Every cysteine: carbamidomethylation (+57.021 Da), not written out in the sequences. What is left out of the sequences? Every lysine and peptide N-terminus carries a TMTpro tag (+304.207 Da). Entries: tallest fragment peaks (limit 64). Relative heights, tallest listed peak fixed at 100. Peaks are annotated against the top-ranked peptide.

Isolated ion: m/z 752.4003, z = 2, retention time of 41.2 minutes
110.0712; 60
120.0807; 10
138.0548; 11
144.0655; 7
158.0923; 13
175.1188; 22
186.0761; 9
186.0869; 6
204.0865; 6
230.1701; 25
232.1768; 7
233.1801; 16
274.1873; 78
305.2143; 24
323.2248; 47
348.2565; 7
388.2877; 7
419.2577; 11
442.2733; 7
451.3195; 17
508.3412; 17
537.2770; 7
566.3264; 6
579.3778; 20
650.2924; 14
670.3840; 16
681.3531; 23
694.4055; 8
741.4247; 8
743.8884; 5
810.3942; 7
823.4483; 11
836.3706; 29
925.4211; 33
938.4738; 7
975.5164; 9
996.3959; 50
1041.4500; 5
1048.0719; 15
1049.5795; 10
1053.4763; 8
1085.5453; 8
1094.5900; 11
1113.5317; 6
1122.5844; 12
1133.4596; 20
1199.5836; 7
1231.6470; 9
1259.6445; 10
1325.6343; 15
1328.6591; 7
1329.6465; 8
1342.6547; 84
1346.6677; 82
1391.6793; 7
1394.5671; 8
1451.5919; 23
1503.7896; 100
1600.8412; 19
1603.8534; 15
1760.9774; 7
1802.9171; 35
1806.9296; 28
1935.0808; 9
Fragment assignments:
451.3195: y1
508.3412: y2
579.3778: y3
694.4055: y4
823.4483: y5
938.4738: y6
1085.5453: y7
419.2577: b1
566.3264: b2
681.3531: b3
810.3942: b4
925.4211: b5
1053.4763: b7
743.8884: precursor-NH3²⁺
1503.7896: precursor
120.0807: Imm-F
305.2143: whole tag
Proposed peptide: NFDEDAGK - 0.99
Modified residues: only the fixed ones
Chemical formula: C53[13C]14H104N12[15N]4O22
Theoretical neutral mass: 1502.7862 Da
Intensity explained: 26%
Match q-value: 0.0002
Protein match: Formin 2 (Fmn2, A0A8I6AUE2)
Species: Rattus norvegicus
Neutral mass: 1502.786 Da

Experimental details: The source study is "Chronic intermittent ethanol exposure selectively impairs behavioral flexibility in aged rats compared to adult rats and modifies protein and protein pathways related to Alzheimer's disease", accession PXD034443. Species of origin: Rattus norvegicus. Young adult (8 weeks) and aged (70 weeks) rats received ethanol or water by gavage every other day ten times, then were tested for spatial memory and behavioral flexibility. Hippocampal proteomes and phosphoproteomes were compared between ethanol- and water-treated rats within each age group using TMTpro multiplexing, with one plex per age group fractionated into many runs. Conditions of this sample: material: hippocampus; time: aged (70 weeks old at start); tmt mix: ethanol gavage and water gavage rats; fraction: 17. The proteins were cleaved with trypsin. These spectra were measured on Q Exactive HF.